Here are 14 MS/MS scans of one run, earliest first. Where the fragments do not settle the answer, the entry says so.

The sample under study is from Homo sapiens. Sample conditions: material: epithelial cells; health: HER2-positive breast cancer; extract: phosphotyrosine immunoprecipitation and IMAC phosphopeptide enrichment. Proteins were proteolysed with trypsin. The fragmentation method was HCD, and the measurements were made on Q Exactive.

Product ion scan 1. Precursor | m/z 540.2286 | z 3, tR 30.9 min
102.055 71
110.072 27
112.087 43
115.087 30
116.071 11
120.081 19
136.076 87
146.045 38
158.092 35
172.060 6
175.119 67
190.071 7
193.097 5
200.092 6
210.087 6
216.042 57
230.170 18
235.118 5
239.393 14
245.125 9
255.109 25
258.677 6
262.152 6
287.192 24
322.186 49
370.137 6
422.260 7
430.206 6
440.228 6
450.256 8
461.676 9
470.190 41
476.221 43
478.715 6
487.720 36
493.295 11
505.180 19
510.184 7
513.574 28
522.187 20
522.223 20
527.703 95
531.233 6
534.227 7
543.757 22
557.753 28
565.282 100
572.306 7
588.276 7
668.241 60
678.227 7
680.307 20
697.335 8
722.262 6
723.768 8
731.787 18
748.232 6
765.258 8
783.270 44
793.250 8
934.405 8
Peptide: [TMT6plex]-GYDDRDYY[Phospho]SR
Confidence: secure
Mods: a TMT 6/10/11-plex tag on the N-terminus and phosphorylation on Y8 | Share of listed intensity explained: 60% | Cleavages seen: 9 of 9
Annotated peaks: b3+ = 565.282, y7++ = 527.703, immonium Y = 136.076, y1+ = 175.119, y4+ = 668.241, immonium Y(ph) = 216.042, y5+ = 783.270, immonium R-NH3 = 112.087, b6++ = 476.221, y6++ = 470.190, y1-NH3+ = 158.092, b7++ = 557.753, b1+ = 287.192, b4+ = 680.307, y3+ = 505.180, whole tag = 230.170, y2-NH3+ = 245.125, y6-NH3++ = 461.676, y5-H2O+ = 765.258, b2+ = 450.256, b6-NH3+ = 934.405, internal RDYY[Phospho] = 678.227, a2+ = 422.260, precursor-H2O+++ = 534.227, y2+ = 262.152

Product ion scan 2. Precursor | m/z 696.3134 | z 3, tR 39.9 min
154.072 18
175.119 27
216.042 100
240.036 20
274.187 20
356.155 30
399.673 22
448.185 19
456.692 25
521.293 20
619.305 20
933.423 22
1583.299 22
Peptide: [TMT6plex]-THY[Phospho]SNIEANESEEVR
Confidence: probable
Alternatives: [TMT6plex]-T[Phospho]HYSNIEANESEEVR (outside chance)
Too few site-determining ions to place the modification firmly.
Mods: a TMT 6/10/11-plex tag on the N-terminus and phosphorylation on Y3 | Share of listed intensity explained: 78% | Cleavages seen: 7 of 14
Annotated peaks for the first candidate: immonium Y(ph) = 216.042, b3++ = 356.155, y1+ = 175.119, b5++ = 456.692, y8+ = 933.423, b4++ = 399.673, y5+ = 619.305, y2+ = 274.187, b5-NH3++ = 448.185

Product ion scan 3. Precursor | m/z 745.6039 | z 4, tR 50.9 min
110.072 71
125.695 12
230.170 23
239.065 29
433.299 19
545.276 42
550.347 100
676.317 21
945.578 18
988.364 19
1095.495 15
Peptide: [TMT6plex]-AEDMY[Phospho]SAQSHQAAT[Phospho]PPK[TMT6plex]DGK[TMT6plex]
Confidence: outside chance
Alternatives: [TMT6plex]-AEDMY[Phospho]S[Phospho]AQSHQAATPPK[TMT6plex]DGK[TMT6plex] (outside chance); [TMT6plex]-AEDMY[Phospho]SAQS[Phospho]HQAATPPK[TMT6plex]DGK[TMT6plex] (outside chance)
Too few site-determining ions to place the modification firmly.
Annotated peaks for the first candidate: y6++ = 550.347, immonium H = 110.072, b3+ = 545.276, whole tag = 230.170, b4+ = 676.317, b6-H2O+ = 988.364, y2+ = 433.299

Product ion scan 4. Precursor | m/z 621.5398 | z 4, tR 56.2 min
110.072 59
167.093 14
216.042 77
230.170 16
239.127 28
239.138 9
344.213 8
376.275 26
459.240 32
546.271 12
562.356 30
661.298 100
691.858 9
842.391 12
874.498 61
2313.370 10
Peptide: [TMT6plex]-NDSDPTY[Phospho]GQQGHPNTWK[TMT6plex]
Confidence: favoured
Alternatives: [TMT6plex]-NDSDPT[Phospho]YGQQGHPNTWK[TMT6plex] (outside chance)
Too few site-determining ions to place the modification firmly.
Annotated peaks for the first candidate: b4+ = 661.298, immonium Y(ph) = 216.042, y5+ = 874.498, immonium H = 110.072, b2+ = 459.240, y2+ = 562.356, y1+ = 376.275, whole tag = 230.170, b3+ = 546.271, b1+ = 344.213

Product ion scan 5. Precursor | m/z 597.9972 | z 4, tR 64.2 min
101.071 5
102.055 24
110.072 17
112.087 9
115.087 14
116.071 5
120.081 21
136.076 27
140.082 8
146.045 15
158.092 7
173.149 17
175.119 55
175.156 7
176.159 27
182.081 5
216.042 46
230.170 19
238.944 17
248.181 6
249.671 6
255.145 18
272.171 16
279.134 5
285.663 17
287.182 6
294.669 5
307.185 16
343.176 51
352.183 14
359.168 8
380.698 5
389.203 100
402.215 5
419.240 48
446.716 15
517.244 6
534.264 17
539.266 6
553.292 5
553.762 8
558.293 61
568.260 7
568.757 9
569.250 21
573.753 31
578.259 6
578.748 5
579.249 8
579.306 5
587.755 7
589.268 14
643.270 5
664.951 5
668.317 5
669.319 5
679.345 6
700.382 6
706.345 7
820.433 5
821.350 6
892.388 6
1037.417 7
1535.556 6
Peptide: [TMT6plex]-S[Phospho]RDDLY[Phospho]DQDDSRDFPR
Confidence: secure
Mods: a TMT 6/10/11-plex tag on the N-terminus, phosphorylation on S1 and phosphorylation on Y6 | Share of listed intensity explained: 53% | Cleavages seen: 7 of 15
Annotated peaks: y6++ = 389.203, y1+ = 175.119, b4-H3PO4++ = 343.176, y3+ = 419.240, immonium Y(ph) = 216.042, immonium Y = 136.076, immonium F = 120.081, whole tag = 230.170, y2-NH3+ = 255.145, b3-H3PO4++ = 285.663, y4+ = 534.264, y2+ = 272.171, y7++ = 446.716, immonium R-NH3 = 112.087, y9++ M+1 = 568.757, internal DSR = 359.168, y1-NH3+ = 158.092, y9++ = 568.260, y4-NH3+ = 517.244, immonium Q = 101.071, b7-H3PO4++ = 578.748, y3-NH3+ = 402.215

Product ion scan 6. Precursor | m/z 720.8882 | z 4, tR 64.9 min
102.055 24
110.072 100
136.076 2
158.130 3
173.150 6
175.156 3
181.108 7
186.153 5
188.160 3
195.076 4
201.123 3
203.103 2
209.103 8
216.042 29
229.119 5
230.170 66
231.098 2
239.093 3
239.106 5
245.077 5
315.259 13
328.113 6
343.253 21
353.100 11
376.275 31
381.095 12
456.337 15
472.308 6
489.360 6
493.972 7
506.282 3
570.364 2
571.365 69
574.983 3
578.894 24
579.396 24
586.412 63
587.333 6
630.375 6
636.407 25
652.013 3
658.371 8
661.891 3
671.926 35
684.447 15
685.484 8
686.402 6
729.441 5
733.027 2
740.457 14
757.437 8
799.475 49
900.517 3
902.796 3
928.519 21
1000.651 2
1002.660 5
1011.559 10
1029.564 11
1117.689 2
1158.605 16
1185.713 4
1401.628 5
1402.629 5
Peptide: [TMT6plex]-LLDIDETEY[Phospho]HADGGK[TMT6plex]VPIK[TMT6plex]
Confidence: secure
Mods: a TMT 6/10/11-plex tag on the N-terminus, phosphorylation on Y9, a TMT 6/10/11-plex tag on K15 and a TMT 6/10/11-plex tag on K19 | Share of listed intensity explained: 89% | Cleavages seen: 16 of 18
Annotated peaks: immonium H = 110.072, b3+ = 571.365, whole tag = 230.170, y3+ = 586.412, b5+ = 799.475, y9++ = 671.926, y1+ = 376.275, immonium Y(ph) = 216.042, y8++ = 636.407, y7++ M+1 = 579.396, immonium E = 102.055, y7++ = 578.894, b1+ = 343.253, b6+ = 928.519, b8+ = 1158.605, b4+ = 684.447, b2+ = 456.337, y10++ = 740.457, a1+ = 315.259, internal Y[Phospho]H = 381.095, internal Y[Phospho]H-CO = 353.100, b7+ = 1029.564, b7-H2O+ = 1011.559, y4+ = 685.484, internal HA = 209.103, y10+++ = 493.972, internal HA-CO = 181.108, y2+ = 489.360, internal GGK[TMT6plex] = 472.308, internal DGGK[TMT6plex] = 587.333, b9+ M+1 = 1402.629, b9+ = 1401.628, internal DE = 245.077, internal LD = 229.119, internal LD-CO = 201.123, a6+ = 900.517, y11+++ = 574.983, internal ET-CO = 203.103, internal ET = 231.098, immonium Y = 136.076

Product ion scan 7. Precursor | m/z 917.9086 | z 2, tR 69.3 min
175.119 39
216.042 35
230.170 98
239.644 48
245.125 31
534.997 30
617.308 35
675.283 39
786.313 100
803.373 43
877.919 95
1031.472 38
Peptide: [TMT6plex]-NGSEADIDEGLY[Phospho]SR
Confidence: favoured
Alternatives: [TMT6plex]-NGSEADIDEGLYS[Phospho]R (outside chance)
Too few site-determining ions to place the modification firmly.
Annotated peaks for the first candidate: y6-H2O+ = 786.313, whole tag = 230.170, b6+ = 803.373, y5+ = 675.283, y1+ = 175.119, b8+ = 1031.472, immonium Y(ph) = 216.042, b4+ = 617.308, y2-NH3+ = 245.125

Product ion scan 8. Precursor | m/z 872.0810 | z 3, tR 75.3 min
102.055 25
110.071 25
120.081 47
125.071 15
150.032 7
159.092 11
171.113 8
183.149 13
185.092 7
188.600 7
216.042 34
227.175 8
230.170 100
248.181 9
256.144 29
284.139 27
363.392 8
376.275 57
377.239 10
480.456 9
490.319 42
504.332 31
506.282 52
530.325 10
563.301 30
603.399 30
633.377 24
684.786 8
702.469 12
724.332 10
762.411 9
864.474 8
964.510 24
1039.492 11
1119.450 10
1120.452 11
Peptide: [TMT6plex]-FEGPY[Phospho]TDFTPWTTEEQK[TMT6plex]
Confidence: uncertain
Alternatives: [TMT6plex]-FEGPYTDFT[Phospho]PWTTEEQK[TMT6plex] (outside chance)
Too few site-determining ions to place the modification firmly.
Annotated peaks for the first candidate: whole tag = 230.170, y1+ = 376.275, b2+ = 506.282, immonium F = 120.081, immonium Y(ph) = 216.042, y2+ = 504.332, b3+ = 563.301, immonium E = 102.055, y6+ = 964.510, y3+ = 633.377, b7+ M+1 = 1120.452, immonium W = 159.092, b7+ = 1119.450, b1+ = 377.239, y4+ = 762.411

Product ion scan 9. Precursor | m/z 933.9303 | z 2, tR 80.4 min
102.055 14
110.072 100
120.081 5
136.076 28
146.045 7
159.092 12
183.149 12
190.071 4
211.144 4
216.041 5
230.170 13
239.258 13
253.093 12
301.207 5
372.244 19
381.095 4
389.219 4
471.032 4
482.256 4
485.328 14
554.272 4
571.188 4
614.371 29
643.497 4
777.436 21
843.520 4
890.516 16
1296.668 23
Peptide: [TMT6plex]-AALEYLGSFDHY[Phospho]AT
Confidence: uncertain
Alternatives: [TMT6plex]-AALEYLGSFDHYAT[Phospho] (uncertain)
Too few site-determining ions to place the modification firmly.
Annotated peaks for the first candidate: immonium H = 110.072, b4+ = 614.371, immonium Y = 136.076, b10+ = 1296.668, b5+ = 777.436, b2+ = 372.244, b6+ = 890.516, y1-H2O+ = 102.055, b3+ = 485.328, whole tag = 230.170, internal DH = 253.093, immonium F = 120.081, immonium Y(ph) = 216.041, b1+ = 301.207, y4+ = 571.188, internal HY[Phospho] = 381.095

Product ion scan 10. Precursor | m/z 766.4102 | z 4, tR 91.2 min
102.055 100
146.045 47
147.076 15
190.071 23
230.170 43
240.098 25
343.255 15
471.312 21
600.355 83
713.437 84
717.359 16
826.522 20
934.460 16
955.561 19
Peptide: [TMT6plex]-IQEIIEQLDVTTSEY[Phospho]EK[TMT6plex]EK[TMT6plex]
Confidence: uncertain
Alternatives: [TMT6plex]-IQEIIEQLDVTTS[Phospho]EYEK[TMT6plex]EK[TMT6plex] (outside chance); [TMT6plex]-IQEIIEQLDVT[Phospho]TSEYEK[TMT6plex]EK[TMT6plex] (outside chance); [TMT6plex]-IQEIIEQLDVTT[Phospho]SEYEK[TMT6plex]EK[TMT6plex] (outside chance)
Too few site-determining ions to place the modification firmly.
Annotated peaks for the first candidate: immonium E = 102.055, b4+ = 713.437, b3+ = 600.355, whole tag = 230.170, b2+ = 471.312, b5+ = 826.522, b6+ = 955.561, b1+ = 343.255

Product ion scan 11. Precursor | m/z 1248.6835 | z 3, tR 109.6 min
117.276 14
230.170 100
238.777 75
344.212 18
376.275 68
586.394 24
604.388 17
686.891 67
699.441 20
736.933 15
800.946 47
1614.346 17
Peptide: [TMT6plex]-NALK[TMT6plex]QETEVELY[Phospho]NEFPEPIK[TMT6plex]LDK[TMT6plex]
Confidence: probable
Mods: a TMT 6/10/11-plex tag on the N-terminus, a TMT 6/10/11-plex tag on K4, phosphorylation on Y12, a TMT 6/10/11-plex tag on K20 and a TMT 6/10/11-plex tag on K23 | Share of listed intensity explained: 75% | Cleavages seen: 7 of 22
Annotated peaks: whole tag = 230.170, y1+ = 376.275, b8++ = 686.891, b10++ = 800.946, y6++ = 586.394, y8++ = 699.441, b1+ = 344.212, y3+ = 604.388

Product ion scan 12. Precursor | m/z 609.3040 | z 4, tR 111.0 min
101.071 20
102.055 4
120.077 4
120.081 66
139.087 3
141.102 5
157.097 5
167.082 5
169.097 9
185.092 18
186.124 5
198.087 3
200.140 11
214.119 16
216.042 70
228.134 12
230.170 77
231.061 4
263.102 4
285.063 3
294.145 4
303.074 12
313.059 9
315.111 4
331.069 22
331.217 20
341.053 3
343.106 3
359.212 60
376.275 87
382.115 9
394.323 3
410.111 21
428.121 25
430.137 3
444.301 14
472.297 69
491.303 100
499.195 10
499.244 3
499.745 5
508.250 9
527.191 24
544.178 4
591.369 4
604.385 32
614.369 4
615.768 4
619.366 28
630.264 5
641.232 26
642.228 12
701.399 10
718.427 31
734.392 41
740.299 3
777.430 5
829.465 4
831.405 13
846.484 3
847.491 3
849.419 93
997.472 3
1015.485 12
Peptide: [TMT6plex]-ELFDDPS[Phospho]YVNVQNLDK[TMT6plex]
Confidence: favoured
Alternatives: [TMT6plex]-ELFDDPSY[Phospho]VNVQNLDK[TMT6plex] (outside chance)
Too few site-determining ions to place the modification firmly.
Annotated peaks for the first candidate: y2+ = 491.303, b5+ = 849.419, y1+ = 376.275, whole tag = 230.170, b2+ = 472.297, immonium F = 120.081, b1+ = 359.212, b4+ = 734.392, y3+ = 604.385, y4+ = 718.427, b3+ = 619.366, internal PS[Phospho]YVN = 641.232, internal PS[Phospho]Y = 428.121, internal PS[Phospho]YV = 527.191, internal S[Phospho]Y = 331.069, internal PS[Phospho]Y-H2O = 410.111, a1+ = 331.217, immonium Q = 101.071, internal VN = 214.119, a2+ = 444.301, b5-H2O+ = 831.405, internal VQ = 228.134, b7-H3PO4+ = 1015.485, internal S[Phospho]Y-CO = 303.074, internal VQ-CO = 200.140, y4-NH3+ = 701.399, internal S[Phospho]Y-H2O = 313.059, internal VN-CO = 186.124, internal S[Phospho]YVN = 544.178, internal DD = 231.061, immonium E = 102.055, internal FD = 263.102, y5-NH3+ = 829.465, a3+ = 591.369, internal PS[Phospho]YVNV = 740.299, y5+ = 846.484, internal S[Phospho]YV = 430.137

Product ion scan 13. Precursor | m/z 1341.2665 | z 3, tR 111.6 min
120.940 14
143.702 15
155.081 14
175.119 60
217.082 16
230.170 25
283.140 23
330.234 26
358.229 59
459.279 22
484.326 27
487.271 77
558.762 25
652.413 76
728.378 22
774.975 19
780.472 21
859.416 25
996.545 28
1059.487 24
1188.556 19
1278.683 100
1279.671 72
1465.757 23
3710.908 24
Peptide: [TMT6plex]-QEPSGMAEGATTT[Phospho]DVDAGSLSY[Phospho]WPGQSEQPAPVLR
Confidence: outside chance
Alternatives: [TMT6plex]-QEPSGMAEGAT[Phospho]TTDVDAGSLSY[Phospho]WPGQSEQPAPVLR (outside chance); [TMT6plex]-QEPSGMAEGATTTDVDAGSLS[Phospho]Y[Phospho]WPGQSEQPAPVLR (outside chance); [TMT6plex]-QEPSGMAEGATTTDVDAGS[Phospho]LSY[Phospho]WPGQSEQPAPVLR (outside chance)
Too few site-determining ions to place the modification firmly.
Annotated peaks for the first candidate: y12+ = 1278.683, b2+ = 487.271, y6+ = 652.413, y1+ = 175.119, b1+ = 358.229, y9+ = 996.545, y4+ = 484.326, a1+ = 330.234, b6+ = 859.416, whole tag = 230.170, internal PGQ = 283.140, a2+ = 459.279, b5+ = 728.378, y7+ = 780.472, internal SE = 217.082, internal PG = 155.081

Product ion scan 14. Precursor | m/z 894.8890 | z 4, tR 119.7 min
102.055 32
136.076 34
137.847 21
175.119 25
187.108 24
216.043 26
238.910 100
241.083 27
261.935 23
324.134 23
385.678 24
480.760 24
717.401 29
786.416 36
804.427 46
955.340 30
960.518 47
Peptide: [TMT6plex]-EGTLSSVGLSSVLGTEEEDEDEEYEY[Phospho]MNR
Confidence: outside chance
Alternatives: [TMT6plex]-EGTLSSVGLSSVLGTEEEDEDEEY[Phospho]EYMNR (outside chance)
Too few site-determining ions to place the modification firmly.
Annotated peaks for the first candidate: b8+ = 960.518, b6+ = 804.427, b6-H2O+ = 786.416, immonium Y = 136.076, immonium E = 102.055, y6+ = 955.340, b5+ = 717.401, immonium Y(ph) = 216.043, y1+ = 175.119, internal SV = 187.108